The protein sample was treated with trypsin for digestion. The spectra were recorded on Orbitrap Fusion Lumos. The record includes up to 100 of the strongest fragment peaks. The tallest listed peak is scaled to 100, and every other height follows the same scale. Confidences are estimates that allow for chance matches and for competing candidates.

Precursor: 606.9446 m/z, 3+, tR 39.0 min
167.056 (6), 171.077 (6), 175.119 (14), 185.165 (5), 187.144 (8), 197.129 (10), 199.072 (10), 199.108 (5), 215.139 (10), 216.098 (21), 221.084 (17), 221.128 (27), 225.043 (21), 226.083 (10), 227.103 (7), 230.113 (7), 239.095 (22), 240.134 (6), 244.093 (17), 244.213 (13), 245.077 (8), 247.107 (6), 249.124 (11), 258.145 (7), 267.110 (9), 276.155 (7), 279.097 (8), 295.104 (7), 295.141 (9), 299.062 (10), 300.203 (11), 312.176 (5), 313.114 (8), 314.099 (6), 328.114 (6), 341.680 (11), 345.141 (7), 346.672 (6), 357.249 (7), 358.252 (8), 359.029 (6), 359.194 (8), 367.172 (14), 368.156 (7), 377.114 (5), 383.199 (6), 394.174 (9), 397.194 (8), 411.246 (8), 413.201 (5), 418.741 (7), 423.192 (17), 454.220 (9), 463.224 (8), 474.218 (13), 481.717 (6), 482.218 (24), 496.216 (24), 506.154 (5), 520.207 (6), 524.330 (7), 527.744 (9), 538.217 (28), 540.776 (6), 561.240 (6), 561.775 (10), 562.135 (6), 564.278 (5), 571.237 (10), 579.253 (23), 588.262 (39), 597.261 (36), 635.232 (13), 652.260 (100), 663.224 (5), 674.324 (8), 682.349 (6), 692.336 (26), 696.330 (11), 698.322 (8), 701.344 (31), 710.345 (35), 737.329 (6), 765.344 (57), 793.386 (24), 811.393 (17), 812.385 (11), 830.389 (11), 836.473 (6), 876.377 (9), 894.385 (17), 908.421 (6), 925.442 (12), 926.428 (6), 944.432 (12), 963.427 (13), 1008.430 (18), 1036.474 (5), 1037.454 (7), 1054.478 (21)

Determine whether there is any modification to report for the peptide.
Modified: yes (oxidation on M13).

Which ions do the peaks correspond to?
y2	276.16
y3	423.19
y4	538.22
y5	652.26
y6	765.34
y7	894.39
y8	1008.43
b2	230.11
b3	367.17
b4	496.22
b5	597.26
b6	710.35
b7	811.39
b8	925.44
b8++	463.22
b9	1054.48
b9++	527.74
y2-H2O	258.15
y3-CH4SO	359.19
y4-CH4SO	474.22
y4-H2O	520.21
y5-CH4SO	588.26
y5-NH3	635.23
y6-CH4SO	701.34
y7-CH4SO	830.39
y7-H2O	876.38
y8-CH4SO	944.43
b5-H2O	579.25
b6-H2O	692.34
b6-H2O++	346.67
b7-H2O	793.39
b7-H2O++	397.19
b8-H2O++	454.22
b9-H2O	1036.47
b9-NH3	1037.45
a6	682.35
internal-TL-CO	187.14
internal-TL-H2O	197.13
internal-TL	215.14
internal-TN	216.10
internal-NE-H2O	226.08
internal-NE	244.09
internal-HE	267.11
internal-TNE	345.14
internal-HET	368.16
internal-NDM[Oxidation]	377.11
internal-NDM[Oxidation]E	506.15

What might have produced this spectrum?
- TQHETLTNELNDM[Oxidation]EK	confident, 99%

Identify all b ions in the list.
b2, b3, b4, b5, b6, b7, b8 and b9.

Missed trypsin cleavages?
None were missed.

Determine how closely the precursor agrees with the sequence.
Expected m/z 606.9440; deviation +1.0 ppm.

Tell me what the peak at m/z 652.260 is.
Assignment for m/z 652.260: y5, i.e. the last 5 residues (NDMEK), charge 1+.